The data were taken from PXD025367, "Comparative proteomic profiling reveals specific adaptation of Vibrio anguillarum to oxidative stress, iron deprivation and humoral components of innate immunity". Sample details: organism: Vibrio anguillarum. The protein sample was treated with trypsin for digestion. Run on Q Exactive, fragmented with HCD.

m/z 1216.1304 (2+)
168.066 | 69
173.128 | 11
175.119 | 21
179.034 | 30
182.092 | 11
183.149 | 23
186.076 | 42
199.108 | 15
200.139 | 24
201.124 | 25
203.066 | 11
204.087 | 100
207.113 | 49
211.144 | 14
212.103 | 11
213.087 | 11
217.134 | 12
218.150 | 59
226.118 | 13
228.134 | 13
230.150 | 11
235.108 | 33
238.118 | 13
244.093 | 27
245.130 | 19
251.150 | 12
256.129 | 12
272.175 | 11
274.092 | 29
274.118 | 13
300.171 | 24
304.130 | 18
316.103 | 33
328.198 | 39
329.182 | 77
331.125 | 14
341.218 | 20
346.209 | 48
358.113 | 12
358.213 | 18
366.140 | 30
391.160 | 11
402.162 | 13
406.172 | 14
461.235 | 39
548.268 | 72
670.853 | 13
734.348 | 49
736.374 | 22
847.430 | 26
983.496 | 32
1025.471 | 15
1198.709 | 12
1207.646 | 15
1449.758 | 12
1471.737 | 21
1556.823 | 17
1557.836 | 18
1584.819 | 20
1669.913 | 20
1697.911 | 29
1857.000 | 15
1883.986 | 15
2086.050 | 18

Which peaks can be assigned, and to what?
218.15: y2; 346.21: y3; 461.24: y4; 548.27: y5; 734.35: y6; 847.43: y7; 235.11: b2; 983.50: b9; 670.85: b12(2+); 1471.74: b13; 736.37: b13(2+); 1584.82: b14; 1697.91: b15; 1883.99: b16; 2086.05: b18; 200.14: y2-H2O; 201.12: y2-NH3; 328.20: y3-H2O; 329.18: y3-NH3; 304.13: b3-H2O; 391.16: b4-H2O; 207.11: a2; 1556.82: a14; 1669.91: a15; 203.07: int SD; 217.13: int PF-CO; 244.09: int DQ; 245.13: int PF; 272.18: int LW-CO; 274.12: int WS; 300.17: int LW; 331.13: int SDQ; 358.21: int PFL; 402.16: int SDQA; 1557.84: a14 isotope

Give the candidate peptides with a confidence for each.
SFSSFSALRPFLMILWSDQAK
Estimated probability: 99%

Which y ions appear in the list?
y2, y3, y4, y5, y6 and y7.

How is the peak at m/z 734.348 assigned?
m/z: 734.348 | Ion: y6 | Description: the last 6 residues (WSDQAK), charge 1+